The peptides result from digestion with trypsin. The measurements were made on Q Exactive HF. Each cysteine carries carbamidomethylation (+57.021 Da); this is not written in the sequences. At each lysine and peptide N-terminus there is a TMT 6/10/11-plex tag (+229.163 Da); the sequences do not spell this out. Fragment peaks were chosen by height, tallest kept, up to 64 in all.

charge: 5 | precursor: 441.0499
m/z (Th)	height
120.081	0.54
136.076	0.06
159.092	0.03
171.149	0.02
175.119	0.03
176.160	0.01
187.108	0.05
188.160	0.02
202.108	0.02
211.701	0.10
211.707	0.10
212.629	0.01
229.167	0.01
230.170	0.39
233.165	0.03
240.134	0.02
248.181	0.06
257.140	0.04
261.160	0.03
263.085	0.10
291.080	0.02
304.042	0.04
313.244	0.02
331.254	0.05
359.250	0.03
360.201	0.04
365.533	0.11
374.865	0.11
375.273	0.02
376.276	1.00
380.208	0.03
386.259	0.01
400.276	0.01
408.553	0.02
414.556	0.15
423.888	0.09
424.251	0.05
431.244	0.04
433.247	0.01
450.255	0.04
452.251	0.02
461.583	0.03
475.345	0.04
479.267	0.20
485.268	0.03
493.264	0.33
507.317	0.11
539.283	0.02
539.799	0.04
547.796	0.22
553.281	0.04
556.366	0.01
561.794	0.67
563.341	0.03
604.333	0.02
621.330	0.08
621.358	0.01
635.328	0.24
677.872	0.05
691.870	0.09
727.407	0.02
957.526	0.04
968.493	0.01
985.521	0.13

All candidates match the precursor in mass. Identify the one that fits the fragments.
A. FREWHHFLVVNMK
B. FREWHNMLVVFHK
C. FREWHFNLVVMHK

It's A: FREWHHFLVVNMK. b and y ions that find a matching peak: 11 for A, 3 for B and 3 for C.

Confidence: 99%
Ion assignments: 120.081 -> F immonium, 159.092 -> W immonium, 230.170 -> cleaved tag, 233.165 -> internal-FL-CO, 261.160 -> internal-FL, 359.250 -> y1-NH3, 374.865 -> b6^3+, 376.276 -> y1, 423.888 -> b7^3+, 461.583 -> b8^3+, 493.264 -> b5^2+, 507.317 -> y2, 553.281 -> b6-NH3^2+, 561.794 -> b6^2+, 604.333 -> y3-NH3, 621.358 -> y3, 635.328 -> b7^2+, 691.870 -> b8^2+, 957.526 -> a5, 968.493 -> b5-NH3, 985.521 -> b5